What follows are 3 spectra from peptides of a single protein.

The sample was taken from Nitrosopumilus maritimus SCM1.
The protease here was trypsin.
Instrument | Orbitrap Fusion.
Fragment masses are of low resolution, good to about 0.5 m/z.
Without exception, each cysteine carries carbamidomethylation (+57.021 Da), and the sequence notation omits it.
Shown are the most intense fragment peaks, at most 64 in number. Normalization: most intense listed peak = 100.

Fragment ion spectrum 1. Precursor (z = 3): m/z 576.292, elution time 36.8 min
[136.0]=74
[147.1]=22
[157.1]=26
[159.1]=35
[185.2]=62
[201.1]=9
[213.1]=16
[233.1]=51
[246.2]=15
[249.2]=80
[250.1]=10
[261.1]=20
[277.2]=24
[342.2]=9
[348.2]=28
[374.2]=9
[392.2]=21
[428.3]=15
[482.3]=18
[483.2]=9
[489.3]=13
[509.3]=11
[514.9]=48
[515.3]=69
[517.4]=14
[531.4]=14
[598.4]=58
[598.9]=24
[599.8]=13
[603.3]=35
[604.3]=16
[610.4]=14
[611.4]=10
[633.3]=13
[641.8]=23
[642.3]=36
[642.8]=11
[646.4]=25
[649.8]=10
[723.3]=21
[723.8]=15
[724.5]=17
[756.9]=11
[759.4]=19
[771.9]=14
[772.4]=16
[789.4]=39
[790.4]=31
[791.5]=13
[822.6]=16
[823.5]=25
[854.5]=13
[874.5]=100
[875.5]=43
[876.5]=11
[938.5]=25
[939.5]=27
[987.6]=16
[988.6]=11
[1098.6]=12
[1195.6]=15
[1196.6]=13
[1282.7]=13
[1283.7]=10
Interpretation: LAPYSPDEWHWVVK (almost certain)
Fragment ions: immonium Y (136.0) | y1 (147.1) | a2 (157.1) | immonium W (159.1) | b2 (185.2) | y2 (246.2) | y12+++ (515.3) | y4 (531.4) | y9++ (598.4) | y10++ (641.8) | y11++ (723.3) | y12++ (771.9) | y6 (854.5) | y8 (1098.6) | y9 (1195.6) | y10 (1282.7) | y10 isotope (1283.7)

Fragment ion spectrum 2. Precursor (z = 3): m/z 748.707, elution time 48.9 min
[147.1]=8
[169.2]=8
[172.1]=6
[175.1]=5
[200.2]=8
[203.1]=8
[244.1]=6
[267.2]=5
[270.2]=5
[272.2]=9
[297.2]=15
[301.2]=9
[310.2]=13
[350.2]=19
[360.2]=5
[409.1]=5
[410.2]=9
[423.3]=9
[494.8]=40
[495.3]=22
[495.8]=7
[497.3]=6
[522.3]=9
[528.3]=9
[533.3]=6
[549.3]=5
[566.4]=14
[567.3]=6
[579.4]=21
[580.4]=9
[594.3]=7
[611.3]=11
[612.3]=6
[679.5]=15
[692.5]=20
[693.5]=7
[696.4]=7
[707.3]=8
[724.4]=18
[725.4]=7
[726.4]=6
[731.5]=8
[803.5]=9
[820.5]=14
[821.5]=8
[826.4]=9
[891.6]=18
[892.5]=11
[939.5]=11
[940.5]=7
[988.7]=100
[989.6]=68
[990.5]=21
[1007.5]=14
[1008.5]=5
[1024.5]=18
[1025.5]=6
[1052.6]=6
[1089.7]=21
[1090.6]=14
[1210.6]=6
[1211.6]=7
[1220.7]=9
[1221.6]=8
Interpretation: SDFFNIGNEMTPAQLGVLYK (almost certain)
Fragment ions: y1 (147.1) | a2 (175.1) | b2 (203.1) | y2 (310.2) | b3 (350.2) | y3 (423.3) | y9++ (494.8) | b4 (497.3) | y4 (522.3) | y5 (579.4) | y5 isotope (580.4) | b5-NH3 (594.3) | b5 (611.3) | b5 isotope (612.3) | y6 (692.5) | y6 isotope (693.5) | a6 (696.4) | b6-NH3 (707.3) | b6 (724.4) | b6 isotope (725.4) | y7-NH3 (803.5) | y7 (820.5) | y7 isotope (821.5) | y8 (891.6) | y8 isotope (892.5) | y9 (988.7) | y9 isotope (989.6) | b9-NH3 (1007.5) | b9-NH3 isotope (1008.5) | b9 (1024.5) | b9 isotope (1025.5) | y10 (1089.7) | y10 isotope (1090.6) | y11 (1220.7) | y11 isotope (1221.6)

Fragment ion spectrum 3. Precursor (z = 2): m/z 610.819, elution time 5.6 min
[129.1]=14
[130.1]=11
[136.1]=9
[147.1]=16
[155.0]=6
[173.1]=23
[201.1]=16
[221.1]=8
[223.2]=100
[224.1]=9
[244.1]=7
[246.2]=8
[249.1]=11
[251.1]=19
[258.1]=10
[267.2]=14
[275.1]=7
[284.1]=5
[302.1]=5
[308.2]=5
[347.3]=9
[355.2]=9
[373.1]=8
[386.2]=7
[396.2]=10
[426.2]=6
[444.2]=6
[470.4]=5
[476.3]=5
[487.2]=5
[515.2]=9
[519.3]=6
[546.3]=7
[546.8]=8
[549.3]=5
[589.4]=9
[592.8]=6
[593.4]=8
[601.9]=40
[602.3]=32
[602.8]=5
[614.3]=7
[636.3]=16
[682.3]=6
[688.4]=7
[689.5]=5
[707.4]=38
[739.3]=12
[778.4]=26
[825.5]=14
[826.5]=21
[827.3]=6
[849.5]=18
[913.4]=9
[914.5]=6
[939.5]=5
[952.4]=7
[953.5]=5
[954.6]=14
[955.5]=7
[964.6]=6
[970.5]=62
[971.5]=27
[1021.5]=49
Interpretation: EHEHVIETVK (almost certain)
Fragment ions: y1-H2O (129.1) | y1 (147.1) | y2 (246.2) | b2-H2O (249.1) | b2 (267.2) | y3 (347.3) | b3 (396.2) | y4 (476.3) | b4-H2O (515.2) | y9++ (546.8) | y5 (589.4) | p-H2O++ (601.9) | b5-H2O (614.3) | y6 (688.4) | y7 (825.5) | y8 (954.6) | y8 isotope (955.5)

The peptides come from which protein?
Radical SAM domain protein (Nmar_1388, A9A3M2).

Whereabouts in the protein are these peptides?
LAPYSPDEWHWVVK (412-425), SDFFNIGNEMTPAQLGVLYK (490-509), EHEHVIETVK (561-570).

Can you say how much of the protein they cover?
covered=44; length=574 residues; coverage=8%